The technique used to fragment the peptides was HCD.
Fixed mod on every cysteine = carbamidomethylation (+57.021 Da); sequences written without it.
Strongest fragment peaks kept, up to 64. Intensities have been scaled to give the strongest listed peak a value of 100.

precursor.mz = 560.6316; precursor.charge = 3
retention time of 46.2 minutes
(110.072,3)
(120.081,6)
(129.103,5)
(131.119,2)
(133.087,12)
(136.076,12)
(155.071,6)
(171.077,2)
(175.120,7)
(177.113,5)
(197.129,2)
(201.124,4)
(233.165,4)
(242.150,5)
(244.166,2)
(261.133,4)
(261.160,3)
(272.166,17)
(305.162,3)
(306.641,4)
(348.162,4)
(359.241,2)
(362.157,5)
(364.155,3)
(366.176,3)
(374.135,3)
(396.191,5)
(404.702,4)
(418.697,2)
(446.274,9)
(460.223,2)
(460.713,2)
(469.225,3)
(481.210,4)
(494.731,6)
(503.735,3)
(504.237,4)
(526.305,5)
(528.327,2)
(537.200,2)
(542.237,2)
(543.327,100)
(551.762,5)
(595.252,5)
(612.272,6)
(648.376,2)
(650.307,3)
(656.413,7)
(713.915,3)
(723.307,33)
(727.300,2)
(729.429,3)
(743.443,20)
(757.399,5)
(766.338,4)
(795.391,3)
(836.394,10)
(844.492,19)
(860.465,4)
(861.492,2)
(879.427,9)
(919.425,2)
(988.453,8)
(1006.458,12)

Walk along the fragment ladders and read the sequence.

With m/z 560.6316 and charge 3+, the precursor has a neutral mass of 1678.873 Da.

y ions in order from the C-terminus, measured from water plus a proton (19.018):
y1 175.120: +156.102 = R
y3 359.241: +184.121 = a gap that fits A + L/I (order open)
y4 446.274: +87.033 = S
y5 543.327: +97.053 = P
y6 656.413: +113.086 = L/I
y7 743.443: +87.030 = S
y8 844.492: +101.049 = T
Last y -> MH+ (whole peptide): 835.39 = a gap of unknown composition

Reading the b ions from the N-terminus, with a proton (1.007) as the start:
b 366.176: +365.169 = a gap of unknown composition
b 481.210: +115.034 = D
b 595.252: +114.042 = N
b 723.307: +128.055 = Q
b 836.394: +113.087 = L/I

Result: {365.169}DNQLTSLPS{184.121}R, incomplete where a mass is shown. L stands for leucine or isoleucine, which have the same mass.

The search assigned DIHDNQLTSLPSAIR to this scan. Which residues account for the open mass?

DIH weighs 365.170, for the gap of 365.169.
AI weighs 184.121, for the gap of 184.121.
Its calculated mass is 1678.864 Da, and the precursor gives 1678.873.

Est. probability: 99%
Fragment ions: {"110.072": "H immonium", "175.120": "y1", "201.124": "a2", "242.150": "int. QL", "272.166": "y5++", "348.162": "b3-H2O", "359.241": "y3", "362.157": "b6++", "366.176": "b3", "418.697": "b7++", "446.274": "y4", "460.223": "b8-H2O++", "460.713": "b8-NH3++", "469.225": "b8++", "481.210": "b4", "503.735": "b9-H2O++", "504.237": "b9-H2O++ 13C", "526.305": "y5-NH3", "543.327": "y5", "595.252": "b5", "656.413": "y6", "723.307": "b6", "743.443": "y7", "836.394": "b7", "844.492": "y8", "919.425": "b8-H2O", "1006.458": "b9-H2O"}